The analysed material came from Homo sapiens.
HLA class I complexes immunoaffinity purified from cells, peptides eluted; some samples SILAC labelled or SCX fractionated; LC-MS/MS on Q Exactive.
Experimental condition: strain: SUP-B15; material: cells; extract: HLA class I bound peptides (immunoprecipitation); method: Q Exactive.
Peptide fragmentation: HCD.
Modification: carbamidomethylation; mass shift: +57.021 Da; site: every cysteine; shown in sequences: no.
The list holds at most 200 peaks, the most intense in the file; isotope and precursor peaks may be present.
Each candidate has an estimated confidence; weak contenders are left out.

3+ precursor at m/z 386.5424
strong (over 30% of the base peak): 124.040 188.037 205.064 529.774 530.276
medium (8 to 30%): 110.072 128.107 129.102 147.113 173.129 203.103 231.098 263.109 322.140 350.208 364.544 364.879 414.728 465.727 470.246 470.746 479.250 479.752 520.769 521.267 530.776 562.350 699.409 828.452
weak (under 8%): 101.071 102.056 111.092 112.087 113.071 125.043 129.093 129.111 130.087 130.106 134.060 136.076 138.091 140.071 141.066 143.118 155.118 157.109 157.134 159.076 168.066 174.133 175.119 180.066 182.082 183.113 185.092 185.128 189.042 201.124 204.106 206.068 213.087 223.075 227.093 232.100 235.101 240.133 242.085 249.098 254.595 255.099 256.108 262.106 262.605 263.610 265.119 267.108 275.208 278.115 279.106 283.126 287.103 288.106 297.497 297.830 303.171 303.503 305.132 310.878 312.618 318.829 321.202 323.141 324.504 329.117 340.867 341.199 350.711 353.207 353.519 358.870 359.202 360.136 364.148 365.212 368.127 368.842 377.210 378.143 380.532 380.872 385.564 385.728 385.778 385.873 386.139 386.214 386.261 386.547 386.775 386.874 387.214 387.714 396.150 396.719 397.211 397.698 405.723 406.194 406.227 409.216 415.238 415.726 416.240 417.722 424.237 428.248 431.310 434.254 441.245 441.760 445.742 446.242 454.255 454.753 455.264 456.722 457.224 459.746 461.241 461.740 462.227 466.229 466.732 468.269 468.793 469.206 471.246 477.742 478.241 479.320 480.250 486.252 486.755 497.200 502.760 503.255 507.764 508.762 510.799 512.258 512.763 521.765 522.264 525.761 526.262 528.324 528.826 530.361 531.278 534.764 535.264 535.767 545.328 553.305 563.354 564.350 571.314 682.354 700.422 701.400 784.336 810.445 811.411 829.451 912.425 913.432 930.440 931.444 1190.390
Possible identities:
- VTEEHMRKK | very high
PTMs: none
Chemical formula: C48H84N16O15S
Theoretical neutral mass: 1156.6023 Da
Source protein: DNA endonuclease RBBP8 (RBBP8, Q99708)
Location: 94-102
Taxon: Homo sapiens
Observed mass: 1156.605 Da
Matched peaks:
| m/z | ion |
|---|---|
| 529.774 | y8²⁺ |
| 530.276 | y8²⁺ 13C |
| 479.250 | y7²⁺ |
| 530.776 | y8²⁺ 13C2 |
| 129.102 | y1-H2O |
| 470.246 | y7-H2O²⁺ |
| 520.769 | y8-H2O²⁺ |
| 479.752 | y7²⁺ 13C |
| 350.208 | y5²⁺ |
| 110.072 | imm H |
| 173.129 | a2 |
| 470.746 | y7-H2O²⁺ 13C |
| 699.409 | y5 |
| 414.728 | y6²⁺ |
| 521.267 | y8-H2O²⁺ 13C |
| 203.103 | internal-TE-CO |
| 828.452 | y6 |
| 562.350 | y4 |
| 231.098 | internal-TE |
| 147.113 | y1 |
| 405.723 | y6-H2O²⁺ |
| 130.087 | y1-NH3 |
| 521.765 | y8-H2O²⁺ 13C2 |
| 201.124 | b2 |
| 480.250 | y7²⁺ 13C2 |
| 531.278 | y8²⁺ 13C3 |
| 829.451 | y6 13C |
| 431.310 | y3 |
| 471.246 | y7-H2O²⁺ 13C2 |
| 350.711 | y5²⁺ 13C |
| 275.208 | y2 |
| 563.354 | y4 13C |
| 102.056 | imm E |
| 112.087 | imm R-NH3 |
| 497.200 | internal-TEEH |
| 213.087 | internal-TE-H2O |
| 406.227 | y6-H2O²⁺ 13C |
| 378.143 | internal-EEH-H2O |
| 183.113 | b2-H2O |
| 267.108 | internal-EH |
| 174.133 | a2 13C |
| 522.264 | y8-H2O²⁺ 13C3 |
| 249.098 | internal-EH-H2O |
| 353.519 | y8³⁺ |
| 553.305 | internal-HMRK |
| 396.150 | internal-EEH |
| 232.100 | internal-TE 13C |
| 204.106 | internal-TE-CO 13C |
| 545.328 | y4-NH3 |
| 810.445 | y6-H2O |
| 130.106 | y1-H2O 13C |